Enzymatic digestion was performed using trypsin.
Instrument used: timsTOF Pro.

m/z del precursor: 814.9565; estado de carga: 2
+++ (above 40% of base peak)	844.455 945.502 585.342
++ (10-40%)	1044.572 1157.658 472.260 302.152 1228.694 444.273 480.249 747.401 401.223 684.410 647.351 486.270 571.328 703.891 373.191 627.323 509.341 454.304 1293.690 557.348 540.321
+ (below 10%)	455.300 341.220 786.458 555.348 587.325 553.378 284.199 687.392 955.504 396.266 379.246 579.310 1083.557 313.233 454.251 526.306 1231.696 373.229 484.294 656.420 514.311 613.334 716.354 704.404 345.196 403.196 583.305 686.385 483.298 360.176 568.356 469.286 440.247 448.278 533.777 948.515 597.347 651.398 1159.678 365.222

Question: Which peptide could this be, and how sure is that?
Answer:
  GLMVALVTPPAVFDAK (prob. 99%)

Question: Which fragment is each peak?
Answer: 844.455 y(8); 945.502 y(9); 585.342 b(6); 1044.572 y(10); 1157.658 y(11); 472.260 b(5); 302.152 b(3); 1228.694 y(12); 480.249 y(4); 747.401 y(7); 401.223 b(4); 684.410 b(7); 557.348 a(6); 284.199 VAL internal; 579.310 y(5); 454.251 b(5)-H2O; 373.229 a(4); 656.420 a(7)